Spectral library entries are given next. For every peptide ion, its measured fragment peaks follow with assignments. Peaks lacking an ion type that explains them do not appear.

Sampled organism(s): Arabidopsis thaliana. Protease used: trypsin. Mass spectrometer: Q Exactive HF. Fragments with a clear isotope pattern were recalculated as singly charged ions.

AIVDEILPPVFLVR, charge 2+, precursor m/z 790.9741
120.081 <2> [imm(F)]; 157.133 <10> [a2]; 175.119 <3> [y1]; 185.128 <15> [b2]; 215.103 <3> [int VD]; 245.077 <4> [int DE];
284.198 <4> [b3]; 344.145 <8> [int VDE]; 358.160 <6> [int DEI]; 387.272 <1> [y3]; 399.223 <4> [b4]; 457.229 <6> [int IVDE];
471.246 <2> [int DEIL]; 500.268 <3> [a5]; 510.257 <2> [b5-18]; 517.312 <2> [y4-17]; 528.266 <17> [b5]; 534.342 <1> [y4];
613.359 <3> [a6]; 623.343 <2> [b6-18]; 641.351 <12> [b6]; 730.462 <3> [y6]; 754.434 <1> [b7]; 810.489 <3> [y7-17];
827.513 <100> [y7]; 940.598 <34> [y8]; 1029.606 <2> [b10-18]; 1053.682 <12> [y9]; 1182.719 <6> [y10]; 1297.749 <13> [y11];
1396.817 <4> [y12]
Assignment confidence: 99%

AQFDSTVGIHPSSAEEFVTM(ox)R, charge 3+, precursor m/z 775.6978
172.109 <4> [a2]; 173.129 <2> [int TV-28]; 175.119 <4> [y1]; 183.076 <26> [b2-17]; 200.103 <53> [b2]; 201.124 <2> [int TV];
235.117 <2> [int HP]; 308.171 <4> [int GIH]; 347.171 <5> [b3]; 423.201 <3> [y3]; 669.340 <5> [y5]; 798.381 <3> [y6];
829.408 <4> [y15-18(2+)]; 901.441 <3> [b9-18]; 932.450 <23> [y17(2+)]; 1119.015 <4> [y20-17(2+)]; 1172.529 <5> [y10]; 1205.578 <26> [y11-64];
1269.577 <50> [y11]; 1342.637 <9> [y12-64]; 1388.617 <5> [y12-18]; 1406.633 <31> [y12]; 1576.742 <18> [y14]; 1675.805 <14> [y15];
1776.868 <9> [y16]; 1799.888 <12> [y17-64]; 1914.908 <16> [y18-64]; 1978.914 <40> [y18]; 2061.985 <56> [y19-64]; 2107.964 <9> [y19-18];
2125.985 <100> [y19]; 2237.020 <8> [y20-17]
Assignment confidence: 99%

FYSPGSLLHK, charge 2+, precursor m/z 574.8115
84.081 <6> [imm(K-17)]; 86.097 <56> [imm(L/I)]; 110.072 <10> [imm(H)]; 120.081 <88> [imm(F)]; 129.102 <11> [y1-18]; 136.076 <72> [imm(Y)];
147.113 <13> [y1]; 266.161 <8> [y2-18]; 283.144 <100> [a2]; 284.175 <13> [y2]; 311.139 <38> [b2]; 367.219 <3> [y7-18(2+)];
397.257 <4> [y3]; 398.169 <12> [b3]; 410.738 <16> [y8-18(2+)]; 419.742 <14> [y8(2+)]; 605.342 <7> [int PGSLLH]; 654.390 <9> [y6];
751.446 <83> [y7]; 838.480 <52> [y8]; 1001.545 <3> [y9]
Assignment confidence: 90%